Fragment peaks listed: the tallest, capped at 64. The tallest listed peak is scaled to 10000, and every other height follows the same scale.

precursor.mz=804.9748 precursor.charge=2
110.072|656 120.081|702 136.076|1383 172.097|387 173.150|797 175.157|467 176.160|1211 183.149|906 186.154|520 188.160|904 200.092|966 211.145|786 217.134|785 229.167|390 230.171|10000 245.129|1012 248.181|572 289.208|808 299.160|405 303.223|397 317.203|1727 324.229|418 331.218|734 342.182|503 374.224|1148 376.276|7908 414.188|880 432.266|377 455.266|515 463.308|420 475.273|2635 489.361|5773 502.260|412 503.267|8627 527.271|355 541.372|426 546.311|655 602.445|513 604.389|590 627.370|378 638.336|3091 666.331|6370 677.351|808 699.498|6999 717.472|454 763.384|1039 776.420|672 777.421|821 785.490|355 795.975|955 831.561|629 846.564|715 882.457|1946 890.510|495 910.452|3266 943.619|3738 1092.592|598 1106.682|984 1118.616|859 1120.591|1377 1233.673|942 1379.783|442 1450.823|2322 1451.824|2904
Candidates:
  [TMT6plex]-SGEYPFPIIK[TMT6plex] (0.99)
Calculated monoisotopic mass: 1607.9329 Da; Explained intensity: 77%; Backbone bonds with an ion: 9 of 9; Source protein: Medium-chain specific acyl-CoA dehydrogenase, mitochondrial (ACADM, A0A669ERA7); Residues: 77-86; Organism: Oreochromis niloticus; Neutral mass: 1607.935 Da
Marked peaks: 376.276 [y1], 489.361 [y2], 602.445 [y3], 699.498 [y4], 846.564 [y5], 943.619 [y6], 1106.682 [y7], 317.203 [b1], 374.224 [b2], 503.267 [b3], 666.331 [b4], 763.384 [b5], 910.452 [b6], 1120.591 [b8], 1233.673 [b9], 289.208 [a1], 475.273 [a3], 638.336 [a4], 882.457 [a6], 1092.592 [a8], 795.975 [p-H2O(2+)], 183.149 [internal PI-CO], 211.145 [internal PI], 217.134 [internal PF-CO], 245.129 [internal PF], 324.229 [internal PII], 342.182 [internal PFP], 455.266 [internal PFPI], 120.081 [Imm-F], 136.076 [Imm-Y], 230.171 [intact tag]
Looks chimeric with: [TMT6plex]-TTNMVILDIK[TMT6plex]/2 at m/z 803.49, with 432.266 [b2], 546.311 [b3], 604.389 [y3], 677.351 [b4], 717.472 [y4], 776.420 [b5]

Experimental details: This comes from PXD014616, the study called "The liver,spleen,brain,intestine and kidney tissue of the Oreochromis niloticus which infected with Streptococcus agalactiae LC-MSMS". organism=Oreochromis niloticus niloticus. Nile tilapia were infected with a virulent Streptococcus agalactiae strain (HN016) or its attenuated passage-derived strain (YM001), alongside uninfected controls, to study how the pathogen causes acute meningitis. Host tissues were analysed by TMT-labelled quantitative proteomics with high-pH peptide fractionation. Experimental condition: fraction: 5. The protease used was trypsin. Fragmentation: HCD; instrument: Q Exactive.